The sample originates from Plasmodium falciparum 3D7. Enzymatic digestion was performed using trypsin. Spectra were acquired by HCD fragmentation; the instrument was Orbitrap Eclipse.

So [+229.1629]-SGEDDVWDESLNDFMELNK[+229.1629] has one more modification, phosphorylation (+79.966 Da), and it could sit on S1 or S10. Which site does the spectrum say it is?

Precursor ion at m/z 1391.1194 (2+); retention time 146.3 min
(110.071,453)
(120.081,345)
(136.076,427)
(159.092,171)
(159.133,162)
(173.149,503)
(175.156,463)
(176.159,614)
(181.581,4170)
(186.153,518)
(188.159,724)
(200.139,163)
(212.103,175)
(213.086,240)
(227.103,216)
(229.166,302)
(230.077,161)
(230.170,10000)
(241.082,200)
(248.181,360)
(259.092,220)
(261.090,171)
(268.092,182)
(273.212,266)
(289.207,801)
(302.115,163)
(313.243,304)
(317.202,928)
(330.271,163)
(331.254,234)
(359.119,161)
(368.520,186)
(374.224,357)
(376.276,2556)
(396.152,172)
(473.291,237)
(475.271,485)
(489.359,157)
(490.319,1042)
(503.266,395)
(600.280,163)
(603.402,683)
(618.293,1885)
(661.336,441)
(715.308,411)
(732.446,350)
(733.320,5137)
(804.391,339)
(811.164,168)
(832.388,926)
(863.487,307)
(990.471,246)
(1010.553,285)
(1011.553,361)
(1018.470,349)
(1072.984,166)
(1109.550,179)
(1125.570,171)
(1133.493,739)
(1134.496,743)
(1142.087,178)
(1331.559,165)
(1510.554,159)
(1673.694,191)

The site is S10, and the peptide is written [+229.1629]-SGEDDVWDES[+79.9663]LNDFMELNK[+229.1629]. A modification at S10 accounts for b1 at 317.202, b4 at 618.293 and b5 at 733.320, whereas one at S1 does not.

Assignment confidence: almost certain
Peak labels: immonium F = 120.081 | immonium W = 159.092 | int ND = 230.077 | intact tag = 230.170 | int ME = 261.090 | a1 = 289.207 | int WD = 302.115 | b1 = 317.202 | b2 = 374.224 | y1 = 376.276 | y2-NH3 = 473.291 | a3 = 475.271 | y2 = 490.319 | b3 = 503.266 | b4-H2O = 600.280 | y3 = 603.402 | b4 = 618.293 | b5-H2O = 715.308 | y4 = 732.446 | b5 = 733.320 | a6 = 804.391 | b6 = 832.388 | y5 = 863.487 | a7 = 990.471 | y6 = 1010.553 | y6 isotope = 1011.553 | b7 = 1018.470 | b8 = 1133.493 | b8 isotope = 1134.496 | b10-H3PO4 = 1331.559